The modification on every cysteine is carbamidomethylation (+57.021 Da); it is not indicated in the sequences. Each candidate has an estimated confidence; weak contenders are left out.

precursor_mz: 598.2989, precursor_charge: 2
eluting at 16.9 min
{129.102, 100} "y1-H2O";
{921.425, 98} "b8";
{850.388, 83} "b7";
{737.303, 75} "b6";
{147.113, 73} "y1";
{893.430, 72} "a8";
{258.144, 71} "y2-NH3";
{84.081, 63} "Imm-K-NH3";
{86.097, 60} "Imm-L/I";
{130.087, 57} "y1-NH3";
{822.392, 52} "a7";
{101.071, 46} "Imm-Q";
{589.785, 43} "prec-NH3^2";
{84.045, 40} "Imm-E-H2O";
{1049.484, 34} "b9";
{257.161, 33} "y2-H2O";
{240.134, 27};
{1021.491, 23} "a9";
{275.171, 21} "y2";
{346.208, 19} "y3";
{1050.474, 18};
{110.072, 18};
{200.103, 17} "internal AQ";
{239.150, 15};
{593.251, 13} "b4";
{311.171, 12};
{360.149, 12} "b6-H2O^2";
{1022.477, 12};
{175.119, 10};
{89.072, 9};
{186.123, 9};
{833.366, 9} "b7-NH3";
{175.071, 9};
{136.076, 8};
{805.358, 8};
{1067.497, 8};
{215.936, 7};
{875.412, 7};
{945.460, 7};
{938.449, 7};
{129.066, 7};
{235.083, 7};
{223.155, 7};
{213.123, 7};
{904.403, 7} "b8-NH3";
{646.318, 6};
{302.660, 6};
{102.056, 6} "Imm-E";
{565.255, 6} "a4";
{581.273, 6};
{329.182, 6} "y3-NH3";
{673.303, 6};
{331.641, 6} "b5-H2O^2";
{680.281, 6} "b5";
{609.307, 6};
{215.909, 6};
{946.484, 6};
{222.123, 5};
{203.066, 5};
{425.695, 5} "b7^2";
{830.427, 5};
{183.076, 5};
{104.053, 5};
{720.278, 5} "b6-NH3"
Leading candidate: RFCESGLAQK (prob. 99%)
Modifications: only the fixed ones
Molecular formula: C50H82N16O16S
Calculated mass: 1194.5815 Da
Protein match: UTP--glucose-1-phosphate uridylyltransferase (EmuJ_000843500, A0A068Y7S5)
Location: 229-238
Species: Echinococcus multilocularis
Observed mass: 1194.583 Da
Order not shown by the fragments: R1-E4

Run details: Species sampled: Echinococcus multilocularis. Vesicle tissue lysed in 8 M urea, reduced, alkylated, short SDS-PAGE, lane cut into five slices, in-gel trypsin digestion; nanoLC C18 40-min gradient on Q Exactive, data-dependent top-10 label-free acquisition. Peptides were generated by digestion with trypsin. Which fragmentation method? HCD.